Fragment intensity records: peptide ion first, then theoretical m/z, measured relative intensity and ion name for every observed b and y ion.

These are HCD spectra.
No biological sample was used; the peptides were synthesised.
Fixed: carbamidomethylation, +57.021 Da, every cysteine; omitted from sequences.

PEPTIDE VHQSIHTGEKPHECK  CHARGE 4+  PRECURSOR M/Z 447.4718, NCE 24
(563.27,999) "y(14)^3"
(543.26,918) "y(9)^2"
(517.58,903) "y(13)^3"
(237.13,788) "b(2)"
(408.19,356) "y(10)^3"
(351.69,317) "b(6)^2"
(335.65,269) "y(5)^2"
(492.73,248) "y(8)^2"
(474.90,193) "y(12)^3"
(611.79,191) "y(10)^2"
(494.25,165) "b(13)^3"
(307.14,161) "y(2)"
(495.24,117) "b(9)^2"
(452.23,117) "b(4)"
(565.31,112) "b(5)"
(147.11,97) "y(1)"
(670.30,85) "y(5)"
(365.19,79) "b(3)"
(573.24,71) "y(4)"

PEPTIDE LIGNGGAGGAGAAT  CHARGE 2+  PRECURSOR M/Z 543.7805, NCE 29
(120.07,999) "y(1)"
(191.10,397) "y(2)"
(825.42,337) "b(11)"
(227.18,252) "b(2)"
(896.46,228) "b(12)"
(697.36,85) "b(9)"
(967.50,56) "b(13)"
(284.20,53) "b(3)"
(398.24,37) "b(4)"
(583.32,28) "b(7)"
(768.40,24) "b(10)"
(319.16,23) "y(4)"
(447.22,22) "y(6)"
(860.39,21) "y(12)"

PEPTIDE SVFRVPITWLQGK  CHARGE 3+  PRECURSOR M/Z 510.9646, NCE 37
(589.35,999) "b(5)"
(490.28,673) "b(4)"
(445.28,656) "y(4)"
(204.13,536) "y(2)"
(332.19,531) "y(3)"
(732.40,484) "y(6)"
(631.36,370) "y(5)"
(672.89,341) "y(11)^2"
(187.11,335) "b(2)"
(900.53,260) "b(8)"
(343.70,255) "b(6)^2"
(799.48,236) "b(7)"
(147.11,145) "y(1)"
(245.64,143) "b(4)^2"
(295.18,130) "b(5)^2"
(664.38,63) "b(11)^2"
(942.54,46) "y(8)"
(599.36,39) "y(10)^2"
(845.49,38) "y(7)"
(450.77,31) "b(8)^2"
(1199.69,26) "b(10)"
(521.31,17) "y(9)^2"
(334.18,17) "b(3)"
(1041.61,14) "y(9)"
(366.71,14) "y(6)^2"
(1086.61,13) "b(9)"
(722.43,11) "y(12)^2"
(400.24,8) "b(7)^2"

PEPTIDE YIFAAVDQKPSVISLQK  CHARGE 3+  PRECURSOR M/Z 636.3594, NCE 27
(815.96,999) "y(15)^2"
(816.95,436) "b(15)^2"
(277.15,412) "b(2)"
(742.43,262) "y(14)^2"
(706.91,260) "y(13)^2"
(871.52,193) "y(8)"
(872.50,132) "y(16)^2"
(671.39,130) "y(12)^2"
(621.86,86) "y(11)^2"
(424.22,75) "b(3)"
(475.29,62) "y(4)"
(564.34,44) "y(10)^2"
(275.17,43) "y(2)"
(1242.71,29) "y(11)"
(436.27,29) "y(8)^2"
(495.26,28) "b(4)"
(147.11,28) "y(1)"
(588.37,27) "y(5)"
(999.62,25) "y(9)"
(760.41,24) "b(14)^2"
(566.30,21) "b(5)"
(1127.68,20) "y(10)"
(388.26,18) "y(3)"
(500.31,15) "y(9)^2"
(774.47,11) "y(7)"
(665.37,9) "b(6)"
(687.44,8) "y(6)"
(567.30,6) "b(10)^2"
(1341.77,4) "y(12)"
(780.39,3) "b(7)"
(1412.81,3) "y(13)"
(908.45,2) "b(8)"
(294.69,1) "y(5)^2"

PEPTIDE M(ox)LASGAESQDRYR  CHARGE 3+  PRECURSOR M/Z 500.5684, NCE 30
(620.29,999) "y(11)^2"
(584.77,516) "y(10)^2"
(541.25,171) "y(9)^2"
(676.83,166) "y(12)^2"
(261.13,118) "b(2)"
(412.70,76) "y(6)^2"
(332.16,74) "b(3)"
(512.74,57) "y(8)^2"
(494.28,56) "y(3)"
(175.12,41) "y(1)"
(477.23,37) "y(7)^2"
(247.65,31) "y(3)^2"
(338.18,11) "y(2)"

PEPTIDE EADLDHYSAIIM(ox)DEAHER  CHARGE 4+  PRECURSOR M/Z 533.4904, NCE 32
(756.33,999) "y(6)"
(508.73,876) "y(8)^2"
(452.18,717) "y(7)^2"
(903.36,509) "y(7)"
(512.26,460) "y(4)"
(641.30,358) "y(5)"
(441.22,330) "y(3)"
(644.29,271) "y(16)^3"
(644.30,271) "y(11)^2"
(175.12,232) "y(1)"
(568.25,198) "y(14)^3"
(304.16,197) "y(2)"
(378.67,168) "y(6)^2"
(565.27,163) "y(9)^2"
(1016.45,147) "y(8)"
(339.49,125) "y(8)^3"
(725.84,110) "y(12)^2"
(600.79,108) "y(10)^2"
(688.31,108) "b(12)^2"
(605.95,107) "y(15)^3"
(529.91,102) "y(13)^3"
(256.63,86) "y(4)^2"
(321.15,69) "y(5)^2"
(221.11,40) "y(3)^2"
(201.09,23) "b(2)"

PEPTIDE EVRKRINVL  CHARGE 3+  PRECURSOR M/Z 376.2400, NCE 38
(448.77,999) "b(7)^2"
(132.10,515) "y(1)"
(335.21,339) "b(5)^2"
(391.75,98) "b(6)^2"
(513.31,59) "b(4)"
(385.22,58) "b(3)"
(345.21,35) "y(3)"
(896.54,27) "b(7)"
(229.12,24) "b(2)"
(231.17,17) "y(2)"
(669.42,14) "b(5)"
(782.50,7) "b(6)"

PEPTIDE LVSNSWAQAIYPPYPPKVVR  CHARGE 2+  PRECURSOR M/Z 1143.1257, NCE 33
(1052.63,999) "y(9)"
(1215.69,378) "y(10)"
(695.46,295) "y(6)"
(1399.81,103) "y(12)"
(1328.77,101) "y(11)"
(957.48,82) "b(9)"
(955.57,80) "y(8)"
(1598.91,55) "y(14)"
(175.12,27) "y(1)"
(213.16,27) "b(2)"
(1527.87,27) "y(13)"
(1070.56,26) "b(10)"
(598.40,23) "y(5)"
(274.19,22) "y(2)"
(1037.05,21) "y(18)^2"
(758.38,19) "b(7)"
(687.35,19) "b(6)"
(300.19,14) "b(3)"
(501.27,13) "b(5)"
(373.26,13) "y(3)"

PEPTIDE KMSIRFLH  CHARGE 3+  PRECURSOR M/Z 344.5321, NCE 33
(156.08,999) "y(1)"
(772.45,160) "y(6)"
(452.25,134) "y(7)^2"
(386.73,125) "y(6)^2"
(685.41,51) "y(5)"
(269.16,51) "y(2)"
(572.33,41) "y(4)"
(343.21,28) "y(5)^2"
(416.23,22) "y(3)"
(347.17,6) "b(3)"
(308.68,5) "b(5)^2"
(286.67,5) "y(4)^2"
(208.62,4) "y(3)^2"

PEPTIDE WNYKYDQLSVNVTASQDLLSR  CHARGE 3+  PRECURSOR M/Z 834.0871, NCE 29
(990.52,999) "y(9)"
(889.47,491) "y(8)"
(818.44,472) "y(7)"
(1203.63,301) "y(11)"
(1089.59,183) "y(10)"
(488.32,166) "y(4)"
(731.40,134) "y(6)"
(603.35,127) "y(5)"
(998.44,112) "b(7)"
(262.15,110) "y(2)"
(1111.52,109) "b(8)"
(755.87,103) "b(12)^2"
(301.13,91) "b(2)"
(375.24,74) "y(3)"
(706.34,70) "b(11)^2"
(1198.55,67) "b(9)"
(175.12,63) "y(1)"
(464.19,56) "b(3)"
(599.78,51) "b(9)^2"
(870.38,51) "b(6)"
(1389.73,44) "y(13)"
(1411.66,43) "b(11)"
(1297.62,40) "b(10)"
(1302.70,40) "y(12)"
(499.72,36) "b(7)^2"
(556.26,31) "b(8)^2"
(592.29,31) "b(4)"
(806.39,26) "b(13)^2"
(755.35,25) "b(5)"
(649.31,23) "b(10)^2"
(1100.57,21) "y(19)^2"
(1019.03,20) "y(18)^2"
(495.76,17) "y(9)^2"
(1510.73,12) "b(12)"

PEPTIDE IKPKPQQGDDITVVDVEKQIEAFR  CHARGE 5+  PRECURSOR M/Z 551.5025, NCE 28
(617.82,999) "y(10)^2"
(667.36,925) "y(11)^2"
(554.29,387) "b(10)^2"
(661.36,339) "b(12)^2"
(560.31,271) "y(9)^2"
(716.89,256) "y(12)^2"
(610.84,231) "b(11)^2"
(242.19,203) "b(2)"
(710.89,155) "b(13)^2"
(767.42,124) "y(13)^2"
(510.78,124) "y(8)^2"
(522.27,123) "y(4)"
(393.22,122) "y(3)"
(763.41,91) "y(6)"
(446.26,90) "y(7)^2"
(635.35,83) "y(5)"
(445.24,81) "y(11)^3"
(441.24,65) "b(12)^3"
(891.50,39) "y(7)"
(175.12,35) "y(1)"
(322.19,26) "y(2)"
(1020.55,25) "y(8)"
(496.78,17) "b(9)^2"
(817.94,15) "b(15)^2"
(1107.58,15) "b(10)"
(478.26,14) "y(12)^3"
(760.43,12) "b(14)^2"
(369.86,11) "b(10)^3"
(645.33,9) "y(17)^3"
(467.33,9) "b(4)"
(373.88,8) "y(9)^3"
(318.18,8) "y(5)^2"
(1234.64,7) "y(10)"
(511.95,7) "y(13)^3"
(707.05,7) "b(19)^3"
(996.04,6) "b(18)^2"
(507.29,5) "b(14)^3"
(412.22,5) "y(10)^3"
(382.21,4) "y(6)^2"
(1119.62,4) "y(9)"
(1220.66,4) "b(11)"
(932.00,4) "b(17)^2"
(692.45,4) "b(6)"
(992.55,3) "b(9)"
(820.50,3) "b(7)"
(1321.71,3) "b(12)"
(626.33,2) "y(16)^3"
(410.76,2) "b(7)^2"
(407.56,2) "b(11)^3"
(261.64,2) "y(4)^2"
(331.52,2) "b(9)^3"

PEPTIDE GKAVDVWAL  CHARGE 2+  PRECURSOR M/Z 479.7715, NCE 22
(827.44,999) "b(8)"
(132.10,924) "y(1)"
(203.14,790) "y(2)"
(756.40,773) "b(7)"
(570.32,423) "b(6)"
(414.22,370) "b(8)^2"
(389.22,268) "y(3)"
(356.23,268) "b(4)"
(378.71,225) "b(7)^2"
(471.26,125) "b(5)"
(186.12,76) "b(2)"
(603.31,49) "y(5)"
(257.16,38) "b(3)"
(488.29,27) "y(4)"
(773.42,10) "y(7)"
(702.38,6) "y(6)"
(285.67,4) "b(6)^2"

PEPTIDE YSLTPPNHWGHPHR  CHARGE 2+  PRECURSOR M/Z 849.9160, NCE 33
(617.80,999) "y(10)^2"
(1234.60,559) "y(10)"
(175.12,280) "y(1)"
(409.23,274) "y(3)"
(1137.54,253) "y(9)"
(603.31,205) "y(5)"
(789.39,178) "y(6)"
(569.28,153) "y(9)^2"
(251.10,146) "b(2)"
(465.23,97) "b(4)"
(1040.49,66) "y(8)"
(926.45,56) "y(7)"